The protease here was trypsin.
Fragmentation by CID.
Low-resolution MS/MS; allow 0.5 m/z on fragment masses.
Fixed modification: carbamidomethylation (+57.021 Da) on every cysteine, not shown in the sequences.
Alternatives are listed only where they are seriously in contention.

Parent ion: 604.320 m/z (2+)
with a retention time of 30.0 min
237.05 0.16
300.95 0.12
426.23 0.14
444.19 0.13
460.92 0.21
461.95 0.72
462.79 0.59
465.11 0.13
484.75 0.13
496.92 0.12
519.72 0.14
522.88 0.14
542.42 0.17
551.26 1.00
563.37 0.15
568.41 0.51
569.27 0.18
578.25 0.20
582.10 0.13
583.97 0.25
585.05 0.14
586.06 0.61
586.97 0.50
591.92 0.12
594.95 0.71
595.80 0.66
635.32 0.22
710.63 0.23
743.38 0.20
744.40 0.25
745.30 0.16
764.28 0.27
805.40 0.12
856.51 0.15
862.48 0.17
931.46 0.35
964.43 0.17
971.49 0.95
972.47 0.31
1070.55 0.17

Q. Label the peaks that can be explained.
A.
444.19,y4
743.38,y7 +SPD
856.51,y8 +I
971.49,y9 +D
1070.55,y10 +V
237.05,b2 +HV
465.11,b4 +DI
764.28,b7 +SPD
964.43,b9 +VT
426.23,y4-H2O
594.95,p-H2O²⁺
972.47,y9+i

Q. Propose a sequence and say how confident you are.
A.
1) HVDISPDVTPK [99%]